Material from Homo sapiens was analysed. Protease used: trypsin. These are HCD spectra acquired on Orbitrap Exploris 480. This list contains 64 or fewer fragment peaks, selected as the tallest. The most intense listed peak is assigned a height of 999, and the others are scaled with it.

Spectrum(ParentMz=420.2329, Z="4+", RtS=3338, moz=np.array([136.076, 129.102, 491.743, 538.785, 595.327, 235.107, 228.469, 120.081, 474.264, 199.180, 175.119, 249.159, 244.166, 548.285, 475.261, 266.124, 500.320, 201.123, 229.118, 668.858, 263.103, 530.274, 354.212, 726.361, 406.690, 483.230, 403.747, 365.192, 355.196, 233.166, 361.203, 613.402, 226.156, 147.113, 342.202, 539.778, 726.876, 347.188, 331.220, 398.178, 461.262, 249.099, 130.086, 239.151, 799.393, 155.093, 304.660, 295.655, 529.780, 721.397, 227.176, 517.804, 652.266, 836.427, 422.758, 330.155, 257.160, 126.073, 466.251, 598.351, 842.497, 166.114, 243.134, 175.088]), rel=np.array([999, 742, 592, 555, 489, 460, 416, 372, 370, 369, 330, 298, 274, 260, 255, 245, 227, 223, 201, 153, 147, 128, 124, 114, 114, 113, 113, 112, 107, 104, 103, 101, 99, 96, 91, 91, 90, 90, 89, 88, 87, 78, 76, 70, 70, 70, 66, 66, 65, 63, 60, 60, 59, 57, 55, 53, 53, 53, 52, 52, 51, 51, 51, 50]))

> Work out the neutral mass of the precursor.
1676.902 Da, obtained as 4 × (m/z − 1.00728).

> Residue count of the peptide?
It has 14 residues.

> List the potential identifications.
LIDFLECGKTNLRR - 0.99

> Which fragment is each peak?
{"immonium F": 120.081, "y2 2+": 166.114, "y1": 175.119, "a2": 199.180, "b2": 227.176, "y2": 331.220, "b3": 342.202, "y7 2+": 422.758, "y8 2+": 474.264, "y9-H2O 2+": 529.780, "y9-NH3 2+": 530.274, "y9 2+": 538.785, "y10 2+": 595.327, "y11 2+": 668.858}
Apparently also in the isolation window: HQVKDLLDLIKQPK (4+), giving y1 147.113, y2 244.166, b2 266.124, b3 365.192, y4 500.320, y5 613.402, b6 721.397